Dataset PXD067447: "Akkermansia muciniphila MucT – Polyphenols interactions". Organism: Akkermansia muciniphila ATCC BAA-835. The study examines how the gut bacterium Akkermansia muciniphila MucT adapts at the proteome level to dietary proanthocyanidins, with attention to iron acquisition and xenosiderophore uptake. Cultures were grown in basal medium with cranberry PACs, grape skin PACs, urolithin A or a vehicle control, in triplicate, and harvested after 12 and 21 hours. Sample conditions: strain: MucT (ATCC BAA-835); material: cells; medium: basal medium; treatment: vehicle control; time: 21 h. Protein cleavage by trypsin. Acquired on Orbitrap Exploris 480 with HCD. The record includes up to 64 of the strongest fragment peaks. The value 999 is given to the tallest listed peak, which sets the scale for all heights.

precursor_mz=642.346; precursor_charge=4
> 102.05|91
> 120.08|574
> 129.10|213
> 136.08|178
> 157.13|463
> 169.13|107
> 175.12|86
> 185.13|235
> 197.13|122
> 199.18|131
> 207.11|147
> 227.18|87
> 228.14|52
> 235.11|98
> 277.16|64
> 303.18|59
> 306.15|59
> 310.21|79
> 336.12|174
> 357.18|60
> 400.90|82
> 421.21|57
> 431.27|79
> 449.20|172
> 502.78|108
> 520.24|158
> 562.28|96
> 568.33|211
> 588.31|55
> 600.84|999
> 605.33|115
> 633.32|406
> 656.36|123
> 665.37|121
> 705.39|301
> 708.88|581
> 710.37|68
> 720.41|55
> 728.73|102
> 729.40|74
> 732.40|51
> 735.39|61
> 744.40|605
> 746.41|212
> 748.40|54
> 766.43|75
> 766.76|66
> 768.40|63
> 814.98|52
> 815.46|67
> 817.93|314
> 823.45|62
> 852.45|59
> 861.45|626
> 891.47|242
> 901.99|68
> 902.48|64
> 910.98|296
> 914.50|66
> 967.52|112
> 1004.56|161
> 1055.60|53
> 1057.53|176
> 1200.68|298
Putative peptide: ALGDYLIVSFASEPVLWHHKQR 99%
Calculated mass: 2565.3492 Da | Share of listed intensity explained: 86% | Bonds covered: 18 of 21 | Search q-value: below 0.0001 | From protein: Cytidyltransferase-related domain protein (Amuc_1591, B2ULM4) | Taxon: Akkermansia muciniphila | Precursor neutral mass: 2565.355 Da
Ions assigned:
E immonium	102.05
F immonium	120.08
Y immonium	136.08
a2	157.13
int PV-CO	169.13
y1	175.12
b2	185.13
int PV	197.13
int LI-CO	199.18
int SF-CO	207.11
int LI	227.18
int SF	235.11
int YL	277.16
y2	303.18
int SFA	306.15
int PVL	310.21
int GDY	336.12
b4	357.18
y9 3+	400.90
y3	431.27
int LGDY	449.20
y7 2+	502.78
b5	520.24
y4	568.33
y9 2+	600.84
a6	605.33
b6	633.32
y10-H2O 2+	656.36
y10 2+	665.37
y5	705.39
y11 2+	708.88
y12-H2O 2+	735.39
y12 2+	744.40
b7	746.41
y13 2+	817.93
y14-H2O 2+	852.45
y14 2+	861.45
y6	891.47
y15-NH3 2+	902.48
y15 2+	910.98
b9-H2O	914.50
y16 2+	967.52
y7	1004.56
y9	1200.68